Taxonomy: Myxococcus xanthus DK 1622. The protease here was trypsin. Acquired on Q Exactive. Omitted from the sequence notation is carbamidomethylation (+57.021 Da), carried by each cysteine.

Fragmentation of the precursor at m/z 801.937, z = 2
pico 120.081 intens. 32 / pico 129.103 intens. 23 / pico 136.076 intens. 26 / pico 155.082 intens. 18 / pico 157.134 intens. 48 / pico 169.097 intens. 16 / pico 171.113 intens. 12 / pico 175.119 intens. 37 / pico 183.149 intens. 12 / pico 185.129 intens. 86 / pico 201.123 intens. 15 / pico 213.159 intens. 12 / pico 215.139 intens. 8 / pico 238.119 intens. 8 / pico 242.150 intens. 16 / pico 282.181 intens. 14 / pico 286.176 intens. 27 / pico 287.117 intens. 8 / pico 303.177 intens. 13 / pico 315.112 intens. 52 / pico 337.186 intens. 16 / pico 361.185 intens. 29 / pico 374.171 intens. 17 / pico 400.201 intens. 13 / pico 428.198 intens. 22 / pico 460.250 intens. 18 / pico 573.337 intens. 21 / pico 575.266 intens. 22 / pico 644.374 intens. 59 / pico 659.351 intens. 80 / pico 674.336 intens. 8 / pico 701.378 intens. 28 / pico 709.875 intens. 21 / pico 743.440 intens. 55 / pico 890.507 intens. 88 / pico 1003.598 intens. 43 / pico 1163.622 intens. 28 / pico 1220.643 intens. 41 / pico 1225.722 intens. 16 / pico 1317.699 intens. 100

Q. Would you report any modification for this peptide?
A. No modification to report.

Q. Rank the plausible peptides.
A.
1. ALTPGCLFVALVGER (99%)

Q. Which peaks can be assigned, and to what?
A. y12 at 1317.699; y8 at 890.507; b2 at 185.129; y12(2+) at 659.351; y6 at 644.374; y7 at 743.440; int(PGC) at 315.112; a2 at 157.134; y9 at 1003.598; y11 at 1220.643; y1 at 175.119; immonium F at 120.081; y3 at 361.185; y10 at 1163.622; b3 at 286.176; int(PGCL) at 428.198; int(PGCLF) at 575.266; y13(2+) at 709.875; y5 at 573.337; int(PG) at 155.082; y4 at 460.250; int(VA) at 171.113; int(LV) at 213.159; int(LT) at 215.139; int(PGCLFV) at 674.336

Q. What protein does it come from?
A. UDP-N-acetylmuramoyl-tripeptide--D-alanyl-D-alanine ligase (murF, Q1D0S6), residues 36 to 50.

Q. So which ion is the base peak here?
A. The signal at m/z 1317.699 is annotated y12: the last 12 residues (PGCLFVALVGER), charge 1+.

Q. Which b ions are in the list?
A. b2 and b3.